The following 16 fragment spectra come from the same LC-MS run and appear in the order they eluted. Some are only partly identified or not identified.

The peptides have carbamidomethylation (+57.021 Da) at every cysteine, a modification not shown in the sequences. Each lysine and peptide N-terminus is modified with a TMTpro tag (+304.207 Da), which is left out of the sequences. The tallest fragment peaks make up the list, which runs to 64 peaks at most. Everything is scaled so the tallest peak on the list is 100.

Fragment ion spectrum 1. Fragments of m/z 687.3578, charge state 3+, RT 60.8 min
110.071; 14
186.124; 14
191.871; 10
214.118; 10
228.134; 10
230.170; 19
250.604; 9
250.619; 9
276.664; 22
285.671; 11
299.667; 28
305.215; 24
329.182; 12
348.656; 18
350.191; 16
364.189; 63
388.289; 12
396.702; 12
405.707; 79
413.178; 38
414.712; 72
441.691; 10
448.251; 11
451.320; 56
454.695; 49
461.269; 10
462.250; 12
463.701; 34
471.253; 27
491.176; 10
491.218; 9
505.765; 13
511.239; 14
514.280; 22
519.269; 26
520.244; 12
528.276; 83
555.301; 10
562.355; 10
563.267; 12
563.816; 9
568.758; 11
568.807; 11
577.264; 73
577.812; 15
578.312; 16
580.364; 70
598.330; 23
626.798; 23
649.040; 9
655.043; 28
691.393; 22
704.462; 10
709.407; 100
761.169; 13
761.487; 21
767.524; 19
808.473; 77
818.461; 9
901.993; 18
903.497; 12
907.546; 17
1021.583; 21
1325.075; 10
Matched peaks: 451.320 y1, 580.364 y2, 709.407 y3, 808.473 y4, 907.546 y5, 1021.583 y6, 348.656 b3++, 413.178 b4++, 463.701 b5++, 520.244 b6++, 577.264 b7++, 626.798 b8++, 562.355 y2-H2O, 691.393 y3-H2O, 461.269 b2-H3PO4, 598.330 b3-H3PO4, 299.667 b3-H3PO4++, 364.189 b4-H3PO4++, 414.712 b5-H3PO4++, 454.695 b5-H2O++, 471.253 b6-H3PO4++, 511.239 b6-H2O++, 528.276 b7-H3PO4++, 577.812 b8-H3PO4++, 186.124 internal-NV-CO, 214.118 internal-NV, 228.134 internal-LN, 329.182 internal-TLN, 110.071 H immonium, 305.215 tag ion, 578.312 b8-H3PO4++ iso1
Shortlist:
1. S[Phospho]SHETLNVVEEK | 0.85
2. SS[Phospho]HETLNVVEEK | 0.15
Protein: Band 4.1-like protein 2 (Epb41l2, O70318)
Precursor neutral mass: 2059.052 Da

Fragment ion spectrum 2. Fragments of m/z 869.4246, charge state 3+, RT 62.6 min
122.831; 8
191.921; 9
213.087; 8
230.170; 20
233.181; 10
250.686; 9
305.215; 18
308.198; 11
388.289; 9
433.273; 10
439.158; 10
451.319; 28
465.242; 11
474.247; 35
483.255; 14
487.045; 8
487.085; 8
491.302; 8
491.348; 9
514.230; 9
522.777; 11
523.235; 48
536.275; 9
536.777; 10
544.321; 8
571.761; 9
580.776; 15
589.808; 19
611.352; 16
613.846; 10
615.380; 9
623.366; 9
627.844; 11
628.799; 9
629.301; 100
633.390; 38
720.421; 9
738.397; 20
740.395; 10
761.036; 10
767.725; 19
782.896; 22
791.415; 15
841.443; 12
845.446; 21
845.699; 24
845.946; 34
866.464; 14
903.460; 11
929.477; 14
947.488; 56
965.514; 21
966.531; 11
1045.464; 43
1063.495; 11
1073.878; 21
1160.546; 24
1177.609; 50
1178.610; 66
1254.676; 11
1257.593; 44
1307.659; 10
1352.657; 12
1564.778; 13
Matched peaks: 544.321 y5, 738.397 y7, 866.464 y8, 1177.609 y11, 433.273 b1, 633.390 b3, 720.421 b4, 615.380 b3-H2O, 305.215 tag ion, 1178.610 y11 iso1
Shortlist:
1. QSLSS[Phospho]ADNLEPDVQGHQVAAR | 0.85
Protein: Brefeldin A-inhibited guanine nucleotide-exchange protein 2 (Arfgef2, A2A5R2)
Precursor neutral mass: 2605.252 Da

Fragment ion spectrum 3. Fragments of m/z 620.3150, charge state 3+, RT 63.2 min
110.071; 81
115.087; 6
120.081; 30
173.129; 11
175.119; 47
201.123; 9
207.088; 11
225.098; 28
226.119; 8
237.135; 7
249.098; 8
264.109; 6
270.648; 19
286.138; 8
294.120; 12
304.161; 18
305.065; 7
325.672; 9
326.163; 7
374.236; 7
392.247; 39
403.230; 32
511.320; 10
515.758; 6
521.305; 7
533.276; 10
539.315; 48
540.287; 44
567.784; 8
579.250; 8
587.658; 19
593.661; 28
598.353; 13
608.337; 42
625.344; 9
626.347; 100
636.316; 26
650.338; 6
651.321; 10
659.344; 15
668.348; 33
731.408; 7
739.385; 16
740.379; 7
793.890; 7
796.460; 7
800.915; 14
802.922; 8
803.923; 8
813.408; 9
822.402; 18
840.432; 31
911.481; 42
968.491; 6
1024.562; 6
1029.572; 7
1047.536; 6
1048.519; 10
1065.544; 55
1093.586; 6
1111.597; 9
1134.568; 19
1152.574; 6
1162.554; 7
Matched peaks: 175.119 y1, 304.161 y2, 731.408 y6, 1029.572 y9, 392.247 b1, 587.658 precursor-H3PO4+++
Shortlist:
1. SRS[Phospho]DNALNLVTER | 0.50
2. SFS[Phospho]QRGSLAVHER picked at isotope +1 | 0.20
3. S[Phospho]RSDNALNLVTER | 0.10
Precursor neutral mass: 1857.923 Da

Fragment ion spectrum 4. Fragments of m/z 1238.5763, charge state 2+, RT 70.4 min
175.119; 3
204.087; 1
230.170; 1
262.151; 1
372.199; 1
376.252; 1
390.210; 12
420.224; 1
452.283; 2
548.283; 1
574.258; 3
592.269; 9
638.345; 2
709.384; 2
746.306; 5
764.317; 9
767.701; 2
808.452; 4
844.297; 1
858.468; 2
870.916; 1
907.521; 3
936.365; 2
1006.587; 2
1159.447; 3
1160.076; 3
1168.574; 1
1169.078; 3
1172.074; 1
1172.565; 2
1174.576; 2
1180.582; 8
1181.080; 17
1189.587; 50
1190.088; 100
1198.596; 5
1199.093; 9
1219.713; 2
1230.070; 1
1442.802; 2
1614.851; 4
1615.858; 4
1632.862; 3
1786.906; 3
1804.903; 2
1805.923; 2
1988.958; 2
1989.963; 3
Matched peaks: 175.119 y1, 262.151 y2, 390.210 y3, 592.269 y5, 764.317 y7, 936.365 y9, 452.283 b1, 638.345 b3, 709.384 b4, 808.452 b5, 907.521 b6, 1006.587 b7, 1219.713 b9, 372.199 y3-H2O, 574.258 y5-H2O, 746.306 y7-H2O, 870.916 y18-H3PO4++, 1442.802 b12-H3PO4, 1614.851 b14-H3PO4, 1786.906 b16-H3PO4, 1988.958 b18-H3PO4, 1189.587 precursor-H3PO4++, 1230.070 precursor-NH3++, 1190.088 precursor-H3PO4++ iso1, 1615.858 b14-H3PO4 iso1, 1989.963 b18-H3PO4 iso1
Shortlist:
1. FGEAVVVGRPGS[Phospho]GDGDSDQSR | 0.98
Protein: Voltage-dependent R-type calcium channel subunit alpha-1E (Cacna1e, Q61290)
Precursor neutral mass: 2475.138 Da

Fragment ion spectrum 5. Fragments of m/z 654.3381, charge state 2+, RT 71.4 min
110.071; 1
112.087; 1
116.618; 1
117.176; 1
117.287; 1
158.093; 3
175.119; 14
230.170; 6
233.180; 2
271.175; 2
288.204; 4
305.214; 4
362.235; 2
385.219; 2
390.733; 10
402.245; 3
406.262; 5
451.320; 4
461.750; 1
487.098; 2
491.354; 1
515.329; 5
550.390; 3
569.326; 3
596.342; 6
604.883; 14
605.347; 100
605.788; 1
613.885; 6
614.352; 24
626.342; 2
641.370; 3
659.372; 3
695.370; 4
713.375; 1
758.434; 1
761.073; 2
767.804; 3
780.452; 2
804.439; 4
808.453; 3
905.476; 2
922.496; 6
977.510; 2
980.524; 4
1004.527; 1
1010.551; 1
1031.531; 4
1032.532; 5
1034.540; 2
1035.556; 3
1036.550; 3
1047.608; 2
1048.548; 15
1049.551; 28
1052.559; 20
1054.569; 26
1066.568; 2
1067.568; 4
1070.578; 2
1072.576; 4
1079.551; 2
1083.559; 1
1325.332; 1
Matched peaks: 175.119 y1, 288.204 y2, 402.245 y3, 515.329 y4, 406.262 b1, 569.326 b2, 626.342 b3, 158.093 y1-NH3, 271.175 y2-NH3, 385.219 y3-NH3, 641.370 y6-H3PO4, 804.439 y7-H3PO4, 695.370 b4-H3PO4, 808.453 b5-H3PO4, 922.496 b6-H3PO4, 605.347 precursor-H3PO4++, 112.087 R-NH3 immonium, 305.214 tag ion
Shortlist:
1. TYGS[Phospho]INLR | 0.99
Protein: Transmembrane protein 74B (Tmem74b, Q8BRL3)
Precursor neutral mass: 1306.662 Da

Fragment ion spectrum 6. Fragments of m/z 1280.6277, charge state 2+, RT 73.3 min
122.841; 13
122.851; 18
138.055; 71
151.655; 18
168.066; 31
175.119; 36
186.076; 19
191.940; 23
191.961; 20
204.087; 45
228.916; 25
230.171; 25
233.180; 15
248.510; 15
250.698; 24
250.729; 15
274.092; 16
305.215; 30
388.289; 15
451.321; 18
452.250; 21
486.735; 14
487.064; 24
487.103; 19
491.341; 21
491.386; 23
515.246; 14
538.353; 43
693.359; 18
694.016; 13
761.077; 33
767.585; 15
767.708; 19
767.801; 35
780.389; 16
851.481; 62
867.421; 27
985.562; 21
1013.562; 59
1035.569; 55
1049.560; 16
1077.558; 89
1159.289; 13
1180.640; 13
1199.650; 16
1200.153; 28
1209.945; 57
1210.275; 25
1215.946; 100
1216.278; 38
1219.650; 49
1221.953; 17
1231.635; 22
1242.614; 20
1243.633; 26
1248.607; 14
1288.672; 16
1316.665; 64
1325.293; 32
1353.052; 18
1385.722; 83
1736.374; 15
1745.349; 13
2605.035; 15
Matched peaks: 451.321 y1, 538.353 y2, 851.481 y5, 1035.569 y7, 1219.650 y9, 452.250 b1, 693.359 b4, 780.389 b5, 867.421 b6, 1077.558 b8, 1288.672 y10-H3PO4, 1385.722 y11-H3PO4, 1013.562 b8-CH4SO, 1243.633 b10-H3PO4, 1049.560 a8, 1231.635 precursor-H3PO4++, 305.215 tag ion
Shortlist:
1. M[Oxidation]GPSSSPIPS[Phospho]PSPSPTDSK | 0.98
Protein: Protein kinase C gamma type (Prkcg, P63318)
Precursor neutral mass: 2559.241 Da

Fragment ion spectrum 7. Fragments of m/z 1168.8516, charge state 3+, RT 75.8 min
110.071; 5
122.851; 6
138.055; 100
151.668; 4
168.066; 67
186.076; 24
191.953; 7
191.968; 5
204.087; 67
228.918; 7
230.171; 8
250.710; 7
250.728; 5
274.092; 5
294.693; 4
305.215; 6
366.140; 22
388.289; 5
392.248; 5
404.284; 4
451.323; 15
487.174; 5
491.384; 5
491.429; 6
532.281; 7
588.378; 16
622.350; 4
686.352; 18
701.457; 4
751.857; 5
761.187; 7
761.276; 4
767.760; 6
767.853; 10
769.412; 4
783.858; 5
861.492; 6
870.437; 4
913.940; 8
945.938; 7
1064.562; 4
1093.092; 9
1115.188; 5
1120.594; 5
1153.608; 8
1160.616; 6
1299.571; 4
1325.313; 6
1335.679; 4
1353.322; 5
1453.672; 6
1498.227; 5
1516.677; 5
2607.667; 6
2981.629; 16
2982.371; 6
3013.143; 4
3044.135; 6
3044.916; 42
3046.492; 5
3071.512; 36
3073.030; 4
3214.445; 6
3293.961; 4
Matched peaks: 451.323 y1, 588.378 y2, 294.693 y2++, 701.457 y3, 861.492 y4, 532.281 y6++, 392.248 b1, 686.352 b3, 870.437 b5, 1516.677 b11, 945.938 y14-H3PO4++, 622.350 b3-CH4SO, 1299.571 b9-H2O, 110.071 H immonium, 305.215 tag ion
Shortlist:
1. SM[Oxidation]FPSCEGTAQPLDNS[Phospho]M[Oxidation]GDSDCLHK | 0.75
2. SM[Oxidation]FPSCEGTAQPLDNSM[Oxidation]GDS[Phospho]DCLHK | 0.15
Protein: Cannabinoid receptor 1 (Cnr1, P47746)
Precursor neutral mass: 3503.533 Da

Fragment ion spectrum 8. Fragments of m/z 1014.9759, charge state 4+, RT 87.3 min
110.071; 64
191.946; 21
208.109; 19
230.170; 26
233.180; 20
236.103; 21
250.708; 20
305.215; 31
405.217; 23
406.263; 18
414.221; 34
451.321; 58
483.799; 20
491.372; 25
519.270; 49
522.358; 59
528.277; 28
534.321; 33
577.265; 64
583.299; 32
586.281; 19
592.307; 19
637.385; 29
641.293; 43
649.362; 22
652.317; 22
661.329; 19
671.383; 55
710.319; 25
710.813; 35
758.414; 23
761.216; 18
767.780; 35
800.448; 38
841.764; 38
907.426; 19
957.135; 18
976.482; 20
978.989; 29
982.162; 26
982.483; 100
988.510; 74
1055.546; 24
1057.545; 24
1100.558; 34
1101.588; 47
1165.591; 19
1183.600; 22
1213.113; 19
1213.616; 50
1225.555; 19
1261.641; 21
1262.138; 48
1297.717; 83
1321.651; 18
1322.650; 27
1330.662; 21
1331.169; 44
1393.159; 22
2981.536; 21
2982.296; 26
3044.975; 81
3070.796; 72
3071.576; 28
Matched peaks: 451.321 y1, 522.358 y2, 637.385 y3, 800.448 y4, 988.510 y6, 1101.588 y7, 1297.717 y9, 649.362 y9++, 978.989 y15++, 1100.558 y18++, 1213.113 y20++, 1261.641 y21++, 406.263 b1, 534.321 b2, 671.383 b3, 758.414 b4, 577.265 b7++, 641.293 b8++, 414.221 b5-H3PO4++, 1055.546 b7-H3PO4, 528.277 b7-H3PO4++, 1183.600 b8-H3PO4, 592.307 b8-H3PO4++, 110.071 H immonium, 305.215 tag ion, 1213.616 y20++ iso1, 1262.138 y21++ iso1
Shortlist:
1. TQHSS[Phospho]LDQSS[Phospho]PPQSGVSASYNHPVLGMYDAK | 0.85
2. TQHSS[Phospho]LDQS[Phospho]SPPQSGVSASYNHPVLGMYDAK | 0.10
Protein: Histone deacetylase 4 (Hdac4, Q6NZM9)
Precursor neutral mass: 4055.874 Da

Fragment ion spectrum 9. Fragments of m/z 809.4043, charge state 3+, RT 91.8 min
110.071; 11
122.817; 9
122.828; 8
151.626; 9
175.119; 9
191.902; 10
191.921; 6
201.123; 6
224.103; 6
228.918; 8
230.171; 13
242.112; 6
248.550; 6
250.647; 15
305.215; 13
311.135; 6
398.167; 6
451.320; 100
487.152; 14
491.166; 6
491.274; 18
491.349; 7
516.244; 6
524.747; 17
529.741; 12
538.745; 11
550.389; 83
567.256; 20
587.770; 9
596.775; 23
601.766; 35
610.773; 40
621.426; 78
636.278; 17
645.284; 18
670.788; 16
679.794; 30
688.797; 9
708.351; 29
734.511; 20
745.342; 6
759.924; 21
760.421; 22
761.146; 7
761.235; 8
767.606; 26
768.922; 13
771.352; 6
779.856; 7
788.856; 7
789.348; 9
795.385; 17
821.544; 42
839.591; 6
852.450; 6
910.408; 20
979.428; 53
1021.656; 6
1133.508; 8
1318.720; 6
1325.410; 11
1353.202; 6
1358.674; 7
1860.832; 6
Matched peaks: 451.320 y1, 550.389 y2, 621.426 y3, 734.511 y4, 821.544 y5, 1021.656 y7, 708.351 b5, 795.385 b6, 910.408 b7, 979.428 b8-H3PO4, 1133.508 b10-H3PO4, 201.123 internal-SL, 224.103 internal-PGS-H2O, 242.112 internal-PGS, 305.215 tag ion
Shortlist:
1. GSSGDSDS[Phospho]PGSSSLSLAVK | 0.99
Protein: SH3 and PX domain-containing protein 2A (Sh3pxd2a, O89032)
Precursor neutral mass: 2425.191 Da

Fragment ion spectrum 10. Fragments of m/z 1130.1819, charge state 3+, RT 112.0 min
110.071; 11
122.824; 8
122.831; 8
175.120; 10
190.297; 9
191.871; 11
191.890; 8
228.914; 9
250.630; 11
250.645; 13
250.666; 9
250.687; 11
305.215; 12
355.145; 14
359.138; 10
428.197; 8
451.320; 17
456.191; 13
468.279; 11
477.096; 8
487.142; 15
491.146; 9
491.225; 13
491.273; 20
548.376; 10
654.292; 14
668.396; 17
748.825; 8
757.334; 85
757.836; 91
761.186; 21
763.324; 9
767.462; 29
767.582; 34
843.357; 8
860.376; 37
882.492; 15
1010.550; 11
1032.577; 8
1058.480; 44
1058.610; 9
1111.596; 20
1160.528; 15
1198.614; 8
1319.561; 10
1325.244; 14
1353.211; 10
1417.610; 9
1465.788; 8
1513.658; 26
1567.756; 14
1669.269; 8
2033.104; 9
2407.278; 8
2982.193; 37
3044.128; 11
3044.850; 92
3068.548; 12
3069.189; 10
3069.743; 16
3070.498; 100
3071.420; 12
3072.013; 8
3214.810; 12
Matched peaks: 175.120 y1, 763.324 y6, 860.376 y7, 1058.480 y9, 1319.561 y11, 1513.658 y13, 757.334 y13++, 1417.610 y25++, 468.279 b1, 668.396 b3, 767.462 b4, 882.492 b5, 1010.550 b6, 1111.596 b7, 843.357 y7-NH3, 748.825 y13-NH3++, 1567.756 b12-H3PO4, 355.145 internal-PPC, 359.138 internal-PCT, 456.191 internal-PPCT, 654.292 internal-PPCTPT, 305.215 tag ion, 757.836 y13++ iso1
Shortlist:
1. YSLVDQTSGDQS[Phospho]PLPPCTPTPPCAEMR | 0.90
2. YSLVDQTS[Phospho]GDQSPLPPCTPTPPCAEMR | 0.10
Protein: Tyrosine-protein phosphatase non-receptor type 11 (Ptpn11, P35235)
Precursor neutral mass: 3387.524 Da

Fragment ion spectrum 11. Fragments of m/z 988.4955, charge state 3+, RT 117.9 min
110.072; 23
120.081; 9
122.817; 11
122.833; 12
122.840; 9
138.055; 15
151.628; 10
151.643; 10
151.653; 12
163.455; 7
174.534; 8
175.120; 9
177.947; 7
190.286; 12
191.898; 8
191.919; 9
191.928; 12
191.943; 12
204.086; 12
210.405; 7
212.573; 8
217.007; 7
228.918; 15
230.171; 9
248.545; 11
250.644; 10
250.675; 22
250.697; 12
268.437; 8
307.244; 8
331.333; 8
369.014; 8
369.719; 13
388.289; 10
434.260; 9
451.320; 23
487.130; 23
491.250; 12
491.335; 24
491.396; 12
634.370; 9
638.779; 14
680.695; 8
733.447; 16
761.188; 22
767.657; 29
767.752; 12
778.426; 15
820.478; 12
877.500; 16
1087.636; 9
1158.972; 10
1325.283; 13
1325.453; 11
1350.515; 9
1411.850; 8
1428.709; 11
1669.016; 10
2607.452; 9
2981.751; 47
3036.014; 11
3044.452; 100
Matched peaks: 451.320 y1, 778.426 y4, 638.779 y8++, 434.260 b1, 634.370 b3, 733.447 b4, 820.478 b5, 877.500 b6, 1087.636 b8
Shortlist:
1. ETVVSGPLGVEDISPSM[Oxidation]S[Phospho]PDDK | 0.70
2. ETVVSGPLGVEDISPS[Phospho]M[Oxidation]SPDDK | 0.15
Precursor neutral mass: 2962.465 Da

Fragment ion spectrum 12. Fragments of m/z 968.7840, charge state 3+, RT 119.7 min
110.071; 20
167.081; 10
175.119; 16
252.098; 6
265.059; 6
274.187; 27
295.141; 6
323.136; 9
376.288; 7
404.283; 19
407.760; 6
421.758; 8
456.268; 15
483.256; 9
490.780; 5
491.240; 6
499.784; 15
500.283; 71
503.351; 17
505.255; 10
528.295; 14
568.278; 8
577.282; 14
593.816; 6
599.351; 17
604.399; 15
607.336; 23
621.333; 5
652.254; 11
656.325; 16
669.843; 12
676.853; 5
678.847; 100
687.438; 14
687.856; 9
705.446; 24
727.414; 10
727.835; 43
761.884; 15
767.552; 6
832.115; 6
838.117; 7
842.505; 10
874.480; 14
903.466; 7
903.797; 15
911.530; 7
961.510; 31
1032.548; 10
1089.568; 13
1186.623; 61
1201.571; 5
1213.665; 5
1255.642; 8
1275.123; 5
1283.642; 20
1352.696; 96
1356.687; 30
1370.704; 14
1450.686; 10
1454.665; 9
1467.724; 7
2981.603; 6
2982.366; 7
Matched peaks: 175.119 y1, 274.187 y2, 500.283 y4, 599.351 y5, 727.414 y6, 874.480 y7, 961.510 y8, 1032.548 y9, 1089.568 y10, 1186.623 y11, 593.816 y11++, 404.283 b1, 503.351 b2, 604.399 b3, 705.446 b4, 842.505 b5, 421.758 b5++, 505.255 b6++, 577.282 b8++, 1454.665 b10, 727.835 b10++, 483.256 y4-NH3, 1255.642 y12-H3PO4, 1352.696 y13-H3PO4, 676.853 y13-H3PO4++, 1467.724 y14-H3PO4, 687.438 b4-H2O, 911.530 b6-H3PO4, 456.268 b6-H3PO4++, 499.784 b7-H3PO4++, 528.295 b8-H3PO4++, 568.278 b8-H2O++, 621.333 b9-H3PO4++, 1356.687 b10-H3PO4, 678.847 b10-H3PO4++, 376.288 a1, 265.059 internal-PS[Phospho], 110.071 H immonium
Shortlist:
1. VVTTHS[Phospho]SGWDPS[Phospho]PGASFQVPEVR | 0.98
Protein: MAP6 domain-containing protein 1 (Map6d1, Q14BB9)
Precursor neutral mass: 2903.330 Da

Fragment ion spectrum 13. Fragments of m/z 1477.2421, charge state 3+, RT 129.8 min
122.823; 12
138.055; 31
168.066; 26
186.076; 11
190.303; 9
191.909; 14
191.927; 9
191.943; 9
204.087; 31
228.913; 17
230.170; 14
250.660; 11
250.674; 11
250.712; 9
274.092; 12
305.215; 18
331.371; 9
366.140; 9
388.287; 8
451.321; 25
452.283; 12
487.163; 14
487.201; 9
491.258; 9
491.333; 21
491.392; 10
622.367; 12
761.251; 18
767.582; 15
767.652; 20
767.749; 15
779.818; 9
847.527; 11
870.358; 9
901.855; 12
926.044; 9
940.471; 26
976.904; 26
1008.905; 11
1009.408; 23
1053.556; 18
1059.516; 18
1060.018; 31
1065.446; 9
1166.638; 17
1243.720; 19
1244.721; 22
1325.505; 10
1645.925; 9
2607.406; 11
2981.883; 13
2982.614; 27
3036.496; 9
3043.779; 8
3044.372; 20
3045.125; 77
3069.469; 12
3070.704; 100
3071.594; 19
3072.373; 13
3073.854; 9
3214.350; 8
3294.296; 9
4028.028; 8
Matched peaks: 451.321 y1, 452.283 b1, 779.818 b11++, 901.855 b13++, 1008.905 b15++, 1065.446 b16++, 305.215 tag ion, 1009.408 b15++ iso1
Shortlist:
1. FSEMM[Oxidation]DHMGGDEDVDLPEVDGADDDS[Phospho]QDS[Phospho]DDEK | 0.25
2. FSEM[Oxidation]MDHMGGDEDVDLPEVDGADDDS[Phospho]QDS[Phospho]DDEK | 0.20
3. FSEMMDHM[Oxidation]GGDEDVDLPEVDGADDDS[Phospho]QDS[Phospho]DDEK | 0.15
Precursor neutral mass: 4428.704 Da

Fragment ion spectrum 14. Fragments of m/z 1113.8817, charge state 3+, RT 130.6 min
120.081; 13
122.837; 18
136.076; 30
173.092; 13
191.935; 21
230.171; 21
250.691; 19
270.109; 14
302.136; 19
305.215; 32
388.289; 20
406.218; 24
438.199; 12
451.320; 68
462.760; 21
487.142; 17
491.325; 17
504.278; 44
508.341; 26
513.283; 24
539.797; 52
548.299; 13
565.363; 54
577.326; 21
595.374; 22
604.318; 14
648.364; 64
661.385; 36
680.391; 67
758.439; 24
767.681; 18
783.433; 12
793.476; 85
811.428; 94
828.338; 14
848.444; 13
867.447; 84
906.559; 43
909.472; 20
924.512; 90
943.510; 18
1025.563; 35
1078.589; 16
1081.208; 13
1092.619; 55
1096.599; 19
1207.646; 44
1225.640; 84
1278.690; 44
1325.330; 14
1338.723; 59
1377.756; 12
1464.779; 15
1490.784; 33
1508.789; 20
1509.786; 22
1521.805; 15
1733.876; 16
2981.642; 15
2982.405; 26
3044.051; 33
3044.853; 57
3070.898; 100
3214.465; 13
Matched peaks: 451.320 y1, 565.363 y2, 680.391 y3, 793.476 y4, 906.559 y5, 1092.619 y7, 1207.646 y8, 1278.690 y9, 1377.756 y10, 1464.779 y11, 1521.805 y12, 1733.876 y14, 867.447 y14++, 577.326 b3, 648.364 b4, 811.428 b5, 924.512 b6, 1025.563 b7, 1096.599 b8, 1225.640 b9, 1338.723 b10, 1078.589 b8-H2O, 1508.789 b12-H3PO4, 783.433 a5, 173.092 internal-TA, 270.109 internal-PDG, 302.136 internal-TAE, 136.076 Y immonium, 305.215 tag ion, 1509.786 b12-H3PO4 iso1
Shortlist:
1. TGNAYLTAELST[Phospho]PDGSVADGEILDNK | 0.75
2. TGNAYLTAELS[Phospho]TPDGSVADGEILDNK | 0.25
Precursor neutral mass: 3338.623 Da

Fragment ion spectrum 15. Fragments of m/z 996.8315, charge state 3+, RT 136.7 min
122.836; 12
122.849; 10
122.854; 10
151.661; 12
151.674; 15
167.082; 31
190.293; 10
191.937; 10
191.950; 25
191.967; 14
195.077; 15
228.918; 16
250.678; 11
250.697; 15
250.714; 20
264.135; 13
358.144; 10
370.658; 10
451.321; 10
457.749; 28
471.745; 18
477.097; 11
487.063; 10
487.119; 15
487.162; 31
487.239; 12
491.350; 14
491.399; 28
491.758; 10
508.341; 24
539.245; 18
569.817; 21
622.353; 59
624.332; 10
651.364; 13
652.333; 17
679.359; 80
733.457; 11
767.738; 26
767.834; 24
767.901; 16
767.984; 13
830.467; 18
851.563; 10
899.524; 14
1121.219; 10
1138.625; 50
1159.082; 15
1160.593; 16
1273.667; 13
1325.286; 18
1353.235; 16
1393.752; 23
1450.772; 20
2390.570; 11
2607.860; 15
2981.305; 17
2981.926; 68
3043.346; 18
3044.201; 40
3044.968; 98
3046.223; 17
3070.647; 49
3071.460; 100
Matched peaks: 451.321 y1, 508.341 y2, 733.457 y4, 622.353 b3, 1160.593 b8, 1273.667 b9, 899.524 y6-H3PO4
Shortlist:
1. GPYPPSQEIPMEVFDPS[Phospho]PQGK | 0.90
Protein: Voltage-dependent L-type calcium channel subunit beta-1 (Cacnb1, Q8R3Z5)
Precursor neutral mass: 2987.473 Da

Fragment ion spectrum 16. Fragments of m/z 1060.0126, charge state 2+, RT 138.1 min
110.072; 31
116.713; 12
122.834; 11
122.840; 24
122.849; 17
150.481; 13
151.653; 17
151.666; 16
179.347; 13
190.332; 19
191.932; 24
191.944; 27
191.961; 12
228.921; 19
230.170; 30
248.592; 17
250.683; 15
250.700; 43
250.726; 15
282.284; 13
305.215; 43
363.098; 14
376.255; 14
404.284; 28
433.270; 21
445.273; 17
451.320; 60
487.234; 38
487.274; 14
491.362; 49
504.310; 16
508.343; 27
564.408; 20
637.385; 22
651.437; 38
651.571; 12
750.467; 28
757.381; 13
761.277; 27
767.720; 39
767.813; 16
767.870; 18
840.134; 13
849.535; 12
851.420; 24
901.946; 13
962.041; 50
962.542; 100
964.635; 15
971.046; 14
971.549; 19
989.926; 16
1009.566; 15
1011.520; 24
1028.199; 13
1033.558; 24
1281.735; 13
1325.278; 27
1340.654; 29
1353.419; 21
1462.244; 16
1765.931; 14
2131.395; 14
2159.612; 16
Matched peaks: 451.320 y1, 564.408 y2, 651.437 y3, 964.635 y6, 1281.735 y9, 433.270 b1, 504.310 b2, 305.215 tag ion
Shortlist:
1. QAS[Phospho]S[Phospho]DSDSILSLK | 0.70
2. QAS[Phospho]SDS[Phospho]DSILSLK | 0.10
3. QASS[Phospho]DS[Phospho]DSILSLK | 0.10
Protein: Adenomatous polyposis coli protein (Apc, Q61315)
Precursor neutral mass: 2118.011 Da

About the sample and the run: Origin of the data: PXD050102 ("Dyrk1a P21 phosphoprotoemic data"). Species sampled: Mus musculus. Recorded for this sample: material: whole brain; time: postnatal day 21; extract: phosphopeptide immunoaffinity enrichment. Enzymatic digestion was performed using trypsin. Tandem mass spectra were obtained on Orbitrap Fusion by means of HCD fragmentation.